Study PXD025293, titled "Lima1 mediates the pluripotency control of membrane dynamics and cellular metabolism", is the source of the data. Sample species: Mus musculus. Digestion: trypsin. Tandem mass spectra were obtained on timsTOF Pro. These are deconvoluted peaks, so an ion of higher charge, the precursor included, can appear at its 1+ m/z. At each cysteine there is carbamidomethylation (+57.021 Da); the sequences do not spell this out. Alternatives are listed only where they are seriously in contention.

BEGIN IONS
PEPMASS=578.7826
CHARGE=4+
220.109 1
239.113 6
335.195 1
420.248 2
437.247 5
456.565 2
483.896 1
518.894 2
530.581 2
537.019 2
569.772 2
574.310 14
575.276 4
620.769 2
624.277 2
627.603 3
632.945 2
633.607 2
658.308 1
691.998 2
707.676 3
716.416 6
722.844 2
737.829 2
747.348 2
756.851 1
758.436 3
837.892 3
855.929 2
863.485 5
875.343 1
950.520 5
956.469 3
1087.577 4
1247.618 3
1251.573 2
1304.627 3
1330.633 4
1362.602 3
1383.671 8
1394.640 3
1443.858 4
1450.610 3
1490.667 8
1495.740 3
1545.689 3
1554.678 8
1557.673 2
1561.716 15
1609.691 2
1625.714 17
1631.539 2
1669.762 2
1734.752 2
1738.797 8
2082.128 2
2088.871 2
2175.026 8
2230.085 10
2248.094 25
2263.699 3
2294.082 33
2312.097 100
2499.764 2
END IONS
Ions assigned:
716.42 y5+
863.49 y6+ +F
950.52 y7+ +S
1087.58 y8+ +H
1247.62 y9+ +C
1394.64 y10+ +M(ox)
1554.68 y11+ +C
518.89 y11+++
1625.71 y12+ +A
1738.80 y13+ +L
692.00 y16+++ +VVH
2175.03 y17+ +T
239.11 b2+ +HT
437.25 b4+ +VV
574.31 b5+ +H
758.44 b7+ +LA
1362.60 b11+
632.95 b15+++
1490.67 y11-CH4SO+
1561.72 y12-CH4SO+
335.20 b6-H2O++
2312.10 precursor+
Rank 1: HTVVHLACM(ox)CHSFHYIKR (confident, 99%)
PTMs: oxidation on M9
Molecular formula: C101H154N32O25S3
Monoisotopic mass: 2311.0925 Da
Source protein: Very-long-chain enoyl-CoA reductase (Tecr, Q9CY27)
Residues: 124-141
Taxon: Mus musculus
Precursor neutral mass: 2311.101 Da